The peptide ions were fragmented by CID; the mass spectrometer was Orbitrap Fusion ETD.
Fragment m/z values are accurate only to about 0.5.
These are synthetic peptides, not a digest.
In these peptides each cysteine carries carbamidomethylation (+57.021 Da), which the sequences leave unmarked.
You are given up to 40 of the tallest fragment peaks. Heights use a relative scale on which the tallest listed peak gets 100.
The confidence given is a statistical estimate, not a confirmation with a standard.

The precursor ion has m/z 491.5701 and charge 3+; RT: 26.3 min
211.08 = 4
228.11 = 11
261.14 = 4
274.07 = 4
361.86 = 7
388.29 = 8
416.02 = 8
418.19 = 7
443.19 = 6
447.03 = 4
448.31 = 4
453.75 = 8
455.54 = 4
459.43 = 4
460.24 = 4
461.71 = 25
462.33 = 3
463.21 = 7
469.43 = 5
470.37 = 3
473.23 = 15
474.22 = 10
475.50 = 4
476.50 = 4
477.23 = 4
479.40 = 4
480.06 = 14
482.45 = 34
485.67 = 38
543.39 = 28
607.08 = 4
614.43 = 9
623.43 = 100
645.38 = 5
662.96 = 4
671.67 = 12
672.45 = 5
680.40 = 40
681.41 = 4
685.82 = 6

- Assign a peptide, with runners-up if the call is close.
  LNCYSLSGHTALH, near certain, 99%

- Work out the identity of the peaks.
  211.08 b2-NH3
228.11 b2
361.86 y7 2+
388.29 b3
418.19 y8 2+
461.71 y9 2+
485.67 parent-H2O 3+
543.39 y10 2+
614.43 y11-H2O 2+
623.43 y11 2+
671.67 y12-H2O 2+ or y12-NH3 2+
680.40 y12 2+

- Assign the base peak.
  What appears at m/z 623.43 is y11 2+, namely the last 11 residues (CYSLSGHTALH), charge 2+.

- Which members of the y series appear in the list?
  y7, y8, y9, y10, y11 and y12.

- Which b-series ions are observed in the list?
  b2 and b3.

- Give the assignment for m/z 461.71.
  m/z 461.71 = y9 2+; the last 9 residues (SLSGHTALH), charge 2+.